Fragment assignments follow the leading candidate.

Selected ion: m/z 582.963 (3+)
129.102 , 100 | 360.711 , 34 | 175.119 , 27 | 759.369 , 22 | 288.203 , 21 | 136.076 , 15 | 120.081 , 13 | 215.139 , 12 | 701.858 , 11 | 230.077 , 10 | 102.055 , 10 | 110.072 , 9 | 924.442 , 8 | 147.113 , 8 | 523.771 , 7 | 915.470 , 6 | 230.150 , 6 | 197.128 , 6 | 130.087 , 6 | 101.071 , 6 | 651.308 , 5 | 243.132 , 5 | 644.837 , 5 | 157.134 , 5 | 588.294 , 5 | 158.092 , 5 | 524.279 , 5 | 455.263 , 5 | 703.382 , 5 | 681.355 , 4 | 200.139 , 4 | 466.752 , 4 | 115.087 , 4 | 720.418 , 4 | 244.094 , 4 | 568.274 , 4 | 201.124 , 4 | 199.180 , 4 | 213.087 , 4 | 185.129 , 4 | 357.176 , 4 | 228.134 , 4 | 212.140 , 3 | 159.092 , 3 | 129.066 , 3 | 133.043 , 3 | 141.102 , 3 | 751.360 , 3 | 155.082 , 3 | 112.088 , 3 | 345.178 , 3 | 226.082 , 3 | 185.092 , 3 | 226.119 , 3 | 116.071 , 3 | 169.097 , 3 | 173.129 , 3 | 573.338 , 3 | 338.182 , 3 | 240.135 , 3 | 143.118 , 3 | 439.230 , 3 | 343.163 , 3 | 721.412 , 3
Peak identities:
175.119: y1
288.203: y2
720.418: y5
360.711: y5^2
466.752: y7^2
523.771: y8^2
588.294: y9^2
644.837: y10^2
701.858: y11^2
759.369: y12^2
230.150: b2
345.178: b3
158.092: y1-NH3
703.382: y5-NH3
915.470: y7-NH3
212.140: b2-H2O
343.163: int(DNL)
357.176: int(NLE)
102.055: imm(E)
112.088: imm(R-NH3)
120.081: imm(F)
What it could be:
  TKDNLENPDFREIR | almost certain, 99%
Mods: none; Chemical formula: C74H119N23O26; Share of listed intensity explained: 40%; Protein's organism: Homo sapiens; Precursor neutral mass: 1745.867 Da; Order not fixed by the main ion series: T1-K2, P8-D9, F10-E12

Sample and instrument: This sample is of Homo sapiens origin. Sample conditions: material: peripheral blood mononuclear cells; treatment: inflammatory stimulation; extract: cytoplasmic protein fraction; method: Q Exactive, shotgun LC-MS/MS. Enzyme used for proteolysis: trypsin. Frag. method: HCD.